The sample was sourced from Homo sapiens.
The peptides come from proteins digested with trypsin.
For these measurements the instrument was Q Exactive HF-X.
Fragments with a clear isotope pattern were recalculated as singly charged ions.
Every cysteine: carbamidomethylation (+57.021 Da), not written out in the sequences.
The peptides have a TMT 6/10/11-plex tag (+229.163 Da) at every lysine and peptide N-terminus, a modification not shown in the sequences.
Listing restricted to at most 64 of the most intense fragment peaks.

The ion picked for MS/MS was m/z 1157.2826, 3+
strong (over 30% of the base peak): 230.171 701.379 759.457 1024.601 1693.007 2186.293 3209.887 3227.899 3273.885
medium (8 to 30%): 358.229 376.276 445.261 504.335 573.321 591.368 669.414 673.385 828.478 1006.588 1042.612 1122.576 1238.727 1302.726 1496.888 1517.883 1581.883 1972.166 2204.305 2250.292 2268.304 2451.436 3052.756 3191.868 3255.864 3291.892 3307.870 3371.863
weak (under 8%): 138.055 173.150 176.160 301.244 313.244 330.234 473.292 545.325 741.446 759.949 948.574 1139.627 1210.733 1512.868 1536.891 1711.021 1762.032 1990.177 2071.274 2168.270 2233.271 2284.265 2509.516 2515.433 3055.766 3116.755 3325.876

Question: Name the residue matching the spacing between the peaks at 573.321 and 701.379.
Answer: Subtraction gives 128.058, which matches the residue mass of glutamine (Q) (128.059).

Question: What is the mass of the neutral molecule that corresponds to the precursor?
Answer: It is 3468.826 Da, since (m/z − 1.00728) × 3 gives that value.

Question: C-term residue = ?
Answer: K (lysine).

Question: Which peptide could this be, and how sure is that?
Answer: QSQQPM(+15.99)KPIS(+79.97)PVKDPVS(+79.97)PASQK (prob. 99%)

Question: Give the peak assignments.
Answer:
230.17 → tag ion
1024.60 → y(8)-H3PO4
759.46 → y(5)
701.38 → b(4)
1693.01 → y(12)-H3PO4
1238.73 → b(7)-CH4SO
2250.29 → b(14)-H3PO4
376.28 → y(1)
358.23 → b(1)
1581.88 → b(10)-H3PO4
591.37 → y(3)
828.48 → y(6)-H3PO4
1302.73 → b(7)
573.32 → b(3)
669.41 → internal PVKD
504.34 → y(2)
673.39 → a(4)
1122.58 → y(8)
1496.89 → y(10)-H3PO4
445.26 → b(2)
1139.63 → y(9)-H3PO4
330.23 → a(1)
2284.27 → b(14)-CH4SO
741.45 → y(5)-H2O
545.33 → a(3)
1512.87 → b(9)

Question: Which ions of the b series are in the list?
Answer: b1, b2, b3, b4, b7 and b9.